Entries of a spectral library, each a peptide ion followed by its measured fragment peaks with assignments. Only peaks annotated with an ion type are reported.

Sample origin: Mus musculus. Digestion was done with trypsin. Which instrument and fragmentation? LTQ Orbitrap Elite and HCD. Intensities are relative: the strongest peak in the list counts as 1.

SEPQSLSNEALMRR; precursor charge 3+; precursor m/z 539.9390
175.12  0.12 <y1>; 189.09  0.27 <a2>; 198.12  0.05 <internal PQ-CO>; 217.08  0.15 <b2>;
226.12  0.15 <internal PQ>; 313.15  0.03 <internal PQS>; 323.70  0.05 <y5 2+>; 445.24  0.04 <y7 2+>;
467.92  0.83 <y12 3+>; 480.24  0.05 <y8-NH3 2+>; 488.75  0.11 <y8 2+>; 545.30  0.09 <y9 2+>;
588.81  0.68 <y10 2+>; 643.84  0.05 <y11-H2O 2+>; 644.33  0.14 <y11-NH3 2+>; 652.84  0.34 <y11 2+>;
692.86  0.06 <y12-NH3 2+>; 701.37  1.00 <y12 2+>
Assignment confidence: very strong

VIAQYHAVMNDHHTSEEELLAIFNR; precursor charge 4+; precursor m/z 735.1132
120.08  0.06 <imm F>; 136.07  0.11 <imm Y>; 175.12  0.10 <y1>; 185.16  0.26 <a2>;
213.16  0.14 <b2>; 289.16  0.08 <y2>; 436.23  0.45 <y3>; 549.31  0.52 <y4>;
620.35  1.00 <y5>; 697.98  0.17 <b18 3+>; 712.38  0.06 <b6>; 733.44  0.38 <y6>;
783.42  0.06 <b7>; 908.42  0.06 <b16-H2O 2+>; 917.42  0.06 <b16 2+>; 981.94  0.17 <b17 2+>;
1037.47  0.14 <b18-H2O 2+>; 1046.46  0.69 <b18 2+>; 1094.50  0.07 <b19-NH3 2+>; 1103.01  0.35 <b19 2+>;
1242.59  0.06 <b11>
Assignment confidence: very strong

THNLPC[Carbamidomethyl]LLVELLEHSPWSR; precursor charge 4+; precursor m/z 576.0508
133.04  0.06 <imm C(cam)>; 185.16  0.10 <internal LV-CO>; 201.12  0.06 <internal VE-CO>; 213.16  0.06 <internal LV>;
229.12  0.10 <internal VE>; 239.11  0.06 <b2>; 282.15  0.06 <b5 2+>; 342.20  0.12 <internal LVE>;
353.16  0.08 <b3>; 362.17  0.20 <b6 2+>; 385.19  0.07 <y6 2+>; 418.71  0.27 <b7 2+>;
449.71  0.06 <y7 2+>; 466.24  0.33 <b4>; 475.25  0.15 <b8 2+>; 506.25  0.15 <y8 2+>;
545.28  0.18 <y4>; 562.80  0.32 <y9 2+>; 612.65  0.06 <y15 3+>; 618.31  0.21 <y10-H2O 2+>;
627.32  0.56 <y10 2+>; 632.31  0.36 <y5>; 667.85  0.08 <y11-H2O 2+>; 676.85  1.00 <y11 2+>;
723.32  0.34 <b6>; 733.39  0.56 <y12 2+>; 769.37  0.23 <y6>; 789.94  0.22 <y13 2+>;
836.41  0.38 <b7>; 898.42  0.19 <y7>; 949.49  0.15 <b8>; 1011.50  0.10 <y8>
Assignment confidence: very strong

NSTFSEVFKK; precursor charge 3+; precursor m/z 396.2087
120.08  1.00 <imm F>; 129.10  0.88 <y1-H2O>; 130.09  0.16 <y1-NH3>; 147.11  0.34 <y1>;
174.09  0.21 <a2>; 275.21  0.23 <y2>; 369.21  0.50 <y6 2+>; 422.28  0.52 <y3>;
442.75  0.60 <y7 2+>; 521.34  0.32 <y4>; 528.28  0.46 <y9-NH3 2+>; 536.79  0.40 <y9 2+>;
650.39  0.26 <y5>; 737.42  0.71 <y6>; 884.49  0.22 <y7>
Assignment confidence: very strong